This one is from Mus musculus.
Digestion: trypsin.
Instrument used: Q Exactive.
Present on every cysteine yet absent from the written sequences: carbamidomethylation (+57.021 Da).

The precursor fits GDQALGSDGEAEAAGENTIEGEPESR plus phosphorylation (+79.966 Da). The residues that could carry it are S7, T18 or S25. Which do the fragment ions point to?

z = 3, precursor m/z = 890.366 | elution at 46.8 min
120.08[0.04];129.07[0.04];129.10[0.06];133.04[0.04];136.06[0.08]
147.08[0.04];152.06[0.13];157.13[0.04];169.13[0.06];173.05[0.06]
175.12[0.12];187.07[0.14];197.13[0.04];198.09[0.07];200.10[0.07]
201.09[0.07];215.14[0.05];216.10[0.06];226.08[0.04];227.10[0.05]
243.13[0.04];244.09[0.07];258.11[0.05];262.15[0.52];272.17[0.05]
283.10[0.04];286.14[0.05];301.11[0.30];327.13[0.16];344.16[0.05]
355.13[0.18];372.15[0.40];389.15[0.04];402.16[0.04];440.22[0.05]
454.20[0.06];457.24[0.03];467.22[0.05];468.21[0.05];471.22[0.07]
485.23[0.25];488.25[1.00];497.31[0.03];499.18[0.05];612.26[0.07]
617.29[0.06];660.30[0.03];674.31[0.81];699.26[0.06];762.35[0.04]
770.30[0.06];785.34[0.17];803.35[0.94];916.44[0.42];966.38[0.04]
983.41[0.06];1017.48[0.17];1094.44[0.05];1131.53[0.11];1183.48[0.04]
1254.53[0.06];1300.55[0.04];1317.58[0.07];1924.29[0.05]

y9 at 1017.48, y10 at 1131.53 and y12 at 1317.58 will fit S7 but will not fit T18. S7 fits y4 at 488.25, y6 at 674.31 and y7 at 803.35; the alternative, S25, fails to. The residue carrying it is S7: GDQALGS(+79.97)DGEAEAAGENTIEGEPESR.

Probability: 0.99
Peak assignments: 488.25 (y4), 803.35 (y7), 674.31 (y6), 262.15 (y2), 916.44 (y8), 372.15 (b4), 301.11 (b3), 485.23 (b5), 785.34 (y7-H2O), 1017.48 (y9), 187.07 (int GE), 175.12 (y1), 1131.53 (y10), 244.09 (int DQ), 200.10 (int QA), 198.09 (int NT-H2O), 201.09 (int EA), 471.22 (y4-NH3), 1317.58 (y12), 216.10 (int NT), 983.41 (b11-H3PO4), 1254.53 (b14-H3PO4), 617.29 (y5), 173.05 (b2), 227.10 (int EP), 467.22 (b5-H2O), 258.11 (int GEA), 468.21 (b5-NH3), 344.16 (a4), 215.14 (int TI), 1183.48 (b13-H3PO4), 1300.55 (y12-NH3), 197.13 (int TI-H2O), 283.10 (b3-H2O), 243.13 (int IE), 402.16 (int GENT), 129.07 (int AG), 457.24 (a5)